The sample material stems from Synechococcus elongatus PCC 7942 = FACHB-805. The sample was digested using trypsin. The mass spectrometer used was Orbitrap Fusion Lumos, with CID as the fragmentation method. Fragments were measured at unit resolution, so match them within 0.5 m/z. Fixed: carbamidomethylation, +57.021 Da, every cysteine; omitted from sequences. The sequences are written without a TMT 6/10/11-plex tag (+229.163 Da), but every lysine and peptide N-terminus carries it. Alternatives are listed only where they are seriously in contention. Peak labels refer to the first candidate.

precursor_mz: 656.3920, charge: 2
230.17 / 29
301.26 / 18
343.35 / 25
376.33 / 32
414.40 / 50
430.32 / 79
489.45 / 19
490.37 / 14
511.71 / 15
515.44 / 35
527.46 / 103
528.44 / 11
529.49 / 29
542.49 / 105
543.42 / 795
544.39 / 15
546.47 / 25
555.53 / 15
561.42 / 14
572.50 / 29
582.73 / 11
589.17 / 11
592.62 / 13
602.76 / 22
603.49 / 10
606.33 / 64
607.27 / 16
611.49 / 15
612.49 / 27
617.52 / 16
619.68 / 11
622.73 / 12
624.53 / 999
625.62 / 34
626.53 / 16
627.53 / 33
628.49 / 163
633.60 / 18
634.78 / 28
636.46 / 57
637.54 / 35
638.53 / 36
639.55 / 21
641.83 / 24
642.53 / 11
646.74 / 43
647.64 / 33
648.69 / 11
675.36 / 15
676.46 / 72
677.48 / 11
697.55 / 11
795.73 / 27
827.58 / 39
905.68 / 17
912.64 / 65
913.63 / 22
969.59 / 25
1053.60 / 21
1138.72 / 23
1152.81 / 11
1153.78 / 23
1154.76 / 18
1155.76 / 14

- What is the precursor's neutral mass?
  The value is 1310.769 Da, the product of (m/z − 1.00728) and 2.

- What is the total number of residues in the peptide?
  It contains 7 residues.

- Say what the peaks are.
  b1 (343.35); y1 (376.33); b3-H2O (543.42); b3-H2O M+1 (544.39); y3 (636.46); b4 (676.46); b4 M+1 (677.48); y6 (969.59)

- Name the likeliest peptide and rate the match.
  LFADM(ox)LK
Match confidence: confident

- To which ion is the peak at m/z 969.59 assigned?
  The identity of the m/z 969.59 peak is y6: the last 6 residues (FADMLK), charge 1+.

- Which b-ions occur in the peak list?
  b1 and b4.